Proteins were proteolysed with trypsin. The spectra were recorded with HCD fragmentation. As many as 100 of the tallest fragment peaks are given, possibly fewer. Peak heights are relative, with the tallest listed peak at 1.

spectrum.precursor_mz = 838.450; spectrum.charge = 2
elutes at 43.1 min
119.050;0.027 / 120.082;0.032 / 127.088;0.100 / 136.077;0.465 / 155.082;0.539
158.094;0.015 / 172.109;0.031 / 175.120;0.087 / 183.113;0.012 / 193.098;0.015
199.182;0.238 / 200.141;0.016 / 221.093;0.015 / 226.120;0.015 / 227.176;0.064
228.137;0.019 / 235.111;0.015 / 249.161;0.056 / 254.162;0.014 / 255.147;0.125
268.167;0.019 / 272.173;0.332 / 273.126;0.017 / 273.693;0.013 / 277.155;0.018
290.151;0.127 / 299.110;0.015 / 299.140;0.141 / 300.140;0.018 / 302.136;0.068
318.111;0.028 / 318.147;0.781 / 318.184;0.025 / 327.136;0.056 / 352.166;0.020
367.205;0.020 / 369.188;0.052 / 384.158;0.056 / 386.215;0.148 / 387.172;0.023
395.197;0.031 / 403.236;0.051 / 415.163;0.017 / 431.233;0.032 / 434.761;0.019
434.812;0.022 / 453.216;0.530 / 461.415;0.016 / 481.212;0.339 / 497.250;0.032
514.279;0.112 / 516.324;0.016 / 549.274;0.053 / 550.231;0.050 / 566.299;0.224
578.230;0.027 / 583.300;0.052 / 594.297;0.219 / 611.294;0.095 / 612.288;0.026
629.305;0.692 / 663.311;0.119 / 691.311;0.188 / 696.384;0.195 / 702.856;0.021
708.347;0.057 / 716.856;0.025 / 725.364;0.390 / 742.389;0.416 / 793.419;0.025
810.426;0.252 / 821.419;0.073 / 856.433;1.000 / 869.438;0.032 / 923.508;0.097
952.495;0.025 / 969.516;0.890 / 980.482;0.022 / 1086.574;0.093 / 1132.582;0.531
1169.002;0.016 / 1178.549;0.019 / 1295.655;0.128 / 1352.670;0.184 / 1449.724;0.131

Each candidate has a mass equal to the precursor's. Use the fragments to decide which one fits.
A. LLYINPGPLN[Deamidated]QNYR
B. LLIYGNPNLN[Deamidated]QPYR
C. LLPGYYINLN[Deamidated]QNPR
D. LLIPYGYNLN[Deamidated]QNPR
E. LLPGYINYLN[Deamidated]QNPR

C, i.e. LLPGYYINLN[Deamidated]QNPR.

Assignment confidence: very high
Peak annotations: int(PG-28) (127.09), imm. Y (136.08), int(PG) (155.08), y1-17 (158.09), y1 (175.12), int(GY-28) (193.10), a2 (199.18), int(IN-28) (200.14), int(GY) (221.09), b2 (227.18), int(IN) (228.14), int(YI-28) (249.16), y2-18 (254.16), y2-17 (255.15), int(LPG) (268.17), y2 (272.17), int(YI) (277.16), int(YY-28) (299.14), int(PGY) (318.15), int(YY) (327.14), y3-17 (369.19), int(GYY) (384.16), y3 (386.22), int(LPGY) (431.23), int(PGYY) (481.21), y4-17 (497.25), y4 (514.28), int(PGYYI) (594.30), y5 (629.31), y12-17^2 (716.86), y12^2 (725.36), y6 (742.39), y7 (856.43), y8-17 (952.50), y8 (969.52), y9 (1132.58), y10 (1295.66), y11 (1352.67), y12 (1449.72)